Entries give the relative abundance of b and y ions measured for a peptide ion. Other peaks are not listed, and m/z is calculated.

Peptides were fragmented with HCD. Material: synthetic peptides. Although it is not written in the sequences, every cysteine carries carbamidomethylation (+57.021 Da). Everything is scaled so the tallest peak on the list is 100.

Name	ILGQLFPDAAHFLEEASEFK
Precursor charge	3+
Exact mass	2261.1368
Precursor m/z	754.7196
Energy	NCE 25
peak_mz	INTENSITY	Annotation
147.113	4	y1
227.175	58	b2
284.197	9	b3
294.181	13	y2
412.255	25	b4
423.224	2	y3
510.256	3	y4
525.340	9	b5
581.293	4	y5
582.314	2	b11²⁺
618.798	5	y10²⁺
654.317	6	y11²⁺
672.408	5	b6
689.836	8	y12²⁺
710.336	4	y6
747.349	3	y13²⁺
795.875	96	y14²⁺
839.378	5	y7
869.410	75	y15²⁺
925.952	43	y16²⁺
952.462	6	y8
989.981	4	y17²⁺
1018.492	100	y18²⁺
1075.034	12	y19²⁺
1099.531	7	y9
1236.589	6	y10
1307.627	3	y11
1378.664	2	y12
1590.743	14	y14
1737.812	1	y15

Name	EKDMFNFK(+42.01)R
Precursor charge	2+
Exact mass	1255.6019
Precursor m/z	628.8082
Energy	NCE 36
peak_mz	INTENSITY	Annotation
175.119	25	y1
258.145	6	b2
345.224	12	y2
373.172	15	b3
492.293	22	y3
504.212	2	b4
564.287	9	y8²⁺
606.336	48	y4
753.404	66	y5
884.445	59	y6
999.472	100	y7
1127.567	1	y8

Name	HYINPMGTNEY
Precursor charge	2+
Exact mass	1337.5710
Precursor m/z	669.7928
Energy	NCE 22
peak_mz	INTENSITY	Annotation
182.081	54	y1
301.130	10	b2
311.124	5	y2
313.158	5	b5²⁺
414.214	14	b3
425.167	14	y3
457.713	5	b8²⁺
514.735	6	b9²⁺
528.257	69	b4
579.256	100	b10²⁺
583.236	11	y5
756.350	63	b6
811.329	34	y7
813.371	24	b7
914.419	33	b8
925.372	9	y8
1028.462	30	b9
1157.504	38	b10

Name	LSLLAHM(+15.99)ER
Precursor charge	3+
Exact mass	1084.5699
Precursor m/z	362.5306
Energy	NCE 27
peak_mz	INTENSITY	Annotation
175.119	15	y1
201.123	94	b2
294.632	60	y4²⁺
304.162	9	y2
314.207	30	b3
330.150	65	y5²⁺
386.692	91	y6²⁺
443.234	37	y7²⁺
451.197	29	y3
486.750	70	y8²⁺
588.256	65	y4
659.293	100	y5
772.377	45	y6

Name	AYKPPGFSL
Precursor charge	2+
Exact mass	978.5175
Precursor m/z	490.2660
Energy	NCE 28
peak_mz	INTENSITY	Annotation
132.102	24	y1
219.134	45	y2
235.108	17	b2
363.203	1	b3
366.202	1	y3
381.203	1	b7²⁺
424.719	2	b8²⁺
454.747	3	y8²⁺
460.255	2	b4
520.277	10	y5
614.330	20	b6
617.329	66	y6
745.424	100	y7
761.398	26	b7
848.430	14	b8
908.488	9	y8

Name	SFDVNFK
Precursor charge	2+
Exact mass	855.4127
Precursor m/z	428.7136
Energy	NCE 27
peak_mz	INTENSITY	Annotation
147.113	3	y1
235.108	14	b2
294.181	10	y2
350.135	5	b3
385.198	5	y6²⁺
408.224	13	y3
507.293	17	y4
622.320	100	y5
769.388	8	y6

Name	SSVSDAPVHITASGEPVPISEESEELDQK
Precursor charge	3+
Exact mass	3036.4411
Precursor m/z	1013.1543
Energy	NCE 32
peak_mz	INTENSITY	Annotation
147.113	7	y1
175.071	9	b2
274.140	7	b3
275.171	23	y2
390.198	21	y3
476.199	4	b5
503.282	17	y4
547.236	7	b6
632.325	19	y5
644.289	5	b7
702.330	79	y12²⁺
719.844	4	b15²⁺
743.357	7	b8
761.368	9	y6
768.370	14	b16²⁺
800.391	5	y14²⁺
817.905	4	b17²⁺
848.400	29	y7
880.416	21	b9
977.442	21	y8
993.500	27	b10
1094.548	11	b11
1106.485	18	y9
1165.585	25	b12
1193.517	89	y10
1252.617	8	b13
1306.601	12	y11
1309.638	8	b14
1403.654	100	y12
1438.681	63	b15
1502.722	3	y13
1599.775	9	y14
1634.802	32	b17

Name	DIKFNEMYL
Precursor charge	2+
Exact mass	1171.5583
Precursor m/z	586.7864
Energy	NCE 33
peak_mz	INTENSITY	Annotation
132.102	97	y1
229.118	25	b2
295.165	100	y2
357.213	4	b3
374.187	7	b6²⁺
504.282	12	b4
618.325	10	b5
747.367	78	b6
878.408	34	b7
944.455	13	y7

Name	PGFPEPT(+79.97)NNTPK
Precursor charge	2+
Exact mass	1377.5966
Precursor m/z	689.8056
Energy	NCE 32
peak_mz	INTENSITY	Annotation
147.113	9	y1
155.081	100	b2
244.166	36	y2
302.150	59	b3
345.213	5	y3
399.203	6	b4
426.187	6	y7²⁺
528.245	25	b5
539.234	27	y9²⁺
573.299	16	y5
612.768	7	y10²⁺
851.366	20	y7
1077.461	41	y9
1281.551	4	y11